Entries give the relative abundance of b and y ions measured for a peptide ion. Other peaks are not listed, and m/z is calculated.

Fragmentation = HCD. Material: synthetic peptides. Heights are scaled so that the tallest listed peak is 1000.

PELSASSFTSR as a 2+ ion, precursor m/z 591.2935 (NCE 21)
175.119 → 20 (y1)
227.103 → 1000 (b2)
262.151 → 30 (y2)
340.187 → 540 (b3)
363.199 → 50 (y3)
427.219 → 160 (b4)
478.246 → 50 (y9^2+)
498.256 → 170 (b5)
510.267 → 80 (y4)
542.767 → 30 (y10^2+)
585.288 → 90 (b6)
597.299 → 180 (y5)
672.320 → 30 (b7)
684.331 → 460 (y6)
755.368 → 300 (y7)
842.400 → 680 (y8)
920.436 → 20 (b9)
955.484 → 870 (y9)
1084.527 → 140 (y10)

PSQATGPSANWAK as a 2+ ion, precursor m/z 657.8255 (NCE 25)
147.113 → 109 (y1)
185.092 → 174 (b2)
218.150 → 130 (y2)
313.151 → 348 (b3)
384.188 → 457 (b4)
387.201 → 22 (y7^2+)
404.229 → 65 (y3)
485.235 → 261 (b5)
518.272 → 87 (y4)
542.257 → 109 (b6)
565.783 → 239 (y11^2+)
589.309 → 43 (y5)
609.299 → 130 (y12^2+)
773.394 → 543 (y7)
830.416 → 1000 (y8)
911.422 → 87 (b10)
931.463 → 978 (y9)
1002.500 → 652 (y10)
1097.501 → 65 (b11)
1130.559 → 174 (y11)
1168.538 → 87 (b12)
1217.591 → 239 (y12)

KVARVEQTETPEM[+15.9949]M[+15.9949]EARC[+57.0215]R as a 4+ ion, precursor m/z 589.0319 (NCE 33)
175.119 → 94 (y1)
228.171 → 31 (b2)
281.648 → 172 (y4^2+)
299.208 → 16 (b3)
335.150 → 16 (y2)
342.214 → 62 (b6^2+)
404.504 → 203 (y9^3+)
406.243 → 141 (b7^2+)
438.186 → 47 (y10^3+)
455.309 → 16 (b4)
456.767 → 125 (b8^2+)
493.204 → 78 (y7^2+)
521.288 → 172 (b9^2+)
562.288 → 62 (y4)
571.812 → 141 (b10^2+)
606.252 → 610 (y9^2+)
656.776 → 344 (y10^2+)
673.659 → 31 (b17^3+)
683.420 → 94 (b6)
684.859 → 31 (b12^2+)
685.640 → 47 (y16^3+)
691.330 → 62 (y5)
709.319 → 766 (y17^3+)
742.342 → 1000 (y18^3+)
771.821 → 156 (y12^2+)
811.478 → 62 (b7)
1041.569 → 47 (b9)

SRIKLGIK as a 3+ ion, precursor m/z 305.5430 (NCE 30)
147.113 → 950 (y1)
159.113 → 20 (y3^2+)
215.655 → 30 (y4^2+)
243.163 → 20 (b4^2+)
244.140 → 1000 (b2)
260.197 → 170 (y2)
299.705 → 260 (b5^2+)
317.218 → 580 (y3)
328.216 → 110 (b6^2+)
357.224 → 210 (b3)
430.302 → 290 (y4)
485.319 → 680 (b4)
558.397 → 20 (y5)
598.404 → 40 (b5)
655.425 → 180 (b6)

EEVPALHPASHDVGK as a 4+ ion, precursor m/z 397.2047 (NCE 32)
147.113 → 210 (y1)
204.134 → 510 (y2)
259.092 → 170 (b2)
270.808 → 100 (y8^3+)
278.148 → 40 (y5^2+)
303.203 → 490 (y3)
316.495 → 60 (y9^3+)
321.664 → 30 (y6^2+)
354.189 → 20 (y10^3+)
357.182 → 60 (y7^2+)
377.868 → 70 (y11^3+)
405.709 → 710 (y8^2+)
410.219 → 530 (y12^3+)
418.230 → 220 (y4)
474.238 → 300 (y9^2+)
530.780 → 40 (y10^2+)
555.289 → 120 (y5)
566.299 → 210 (y11^2+)
614.825 → 160 (y12^2+)
642.321 → 450 (y6)
713.358 → 290 (y7)
810.410 → 1000 (y8)
947.469 → 40 (y9)